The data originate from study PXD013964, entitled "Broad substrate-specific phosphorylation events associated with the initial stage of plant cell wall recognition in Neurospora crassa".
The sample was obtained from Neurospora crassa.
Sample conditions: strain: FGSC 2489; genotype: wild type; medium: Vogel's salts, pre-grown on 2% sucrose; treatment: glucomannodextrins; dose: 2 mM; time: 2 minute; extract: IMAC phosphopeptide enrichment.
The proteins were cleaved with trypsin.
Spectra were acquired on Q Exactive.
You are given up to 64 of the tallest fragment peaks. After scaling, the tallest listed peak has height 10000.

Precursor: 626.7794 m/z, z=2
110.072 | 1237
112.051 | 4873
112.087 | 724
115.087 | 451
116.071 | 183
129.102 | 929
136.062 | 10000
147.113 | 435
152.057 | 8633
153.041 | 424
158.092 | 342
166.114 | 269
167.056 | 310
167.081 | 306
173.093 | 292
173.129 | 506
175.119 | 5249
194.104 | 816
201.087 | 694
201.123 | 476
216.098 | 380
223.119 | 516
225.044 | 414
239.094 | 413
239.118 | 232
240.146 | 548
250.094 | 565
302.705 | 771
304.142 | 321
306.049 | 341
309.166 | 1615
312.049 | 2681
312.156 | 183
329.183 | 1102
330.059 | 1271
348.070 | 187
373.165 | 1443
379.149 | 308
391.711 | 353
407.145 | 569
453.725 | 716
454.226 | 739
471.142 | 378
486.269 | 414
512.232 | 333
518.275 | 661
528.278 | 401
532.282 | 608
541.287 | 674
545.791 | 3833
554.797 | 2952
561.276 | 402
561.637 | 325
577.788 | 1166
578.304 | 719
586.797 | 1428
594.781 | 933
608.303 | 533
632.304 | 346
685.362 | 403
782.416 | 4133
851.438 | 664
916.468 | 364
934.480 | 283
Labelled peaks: 175.119 = y1, 685.362 = y6, 782.416 = y7, 391.711 = y7²⁺, 304.142 = b2, 471.142 = b3, 158.092 = y1-NH3, 851.438 = y8-H3PO4, 240.146 = b2-CH4SO, 373.165 = b3-H3PO4, 407.145 = b3-CH4SO, 577.788 = precursor-H3PO4²⁺, 594.781 = precursor-CH4SO²⁺, 112.087 = imm. R-NH3
Ranked matches: {"M(+15.99)RS(+79.97)PPANIDR": "90%"}
Modified residues: oxidation on M1 and phosphorylation on S3; Elemental formula: C47H82N17O19PS; Mass error: +0.9 ppm; Matched intensity: 23%; Protein match: Arsenite resistance protein Ars2 (NCU02800, Q7SEL2); Location: 98-107; Species: Neurospora crassa; Observed mass: 1251.544 Da; Order taken from the database: M1-R2, P5-D9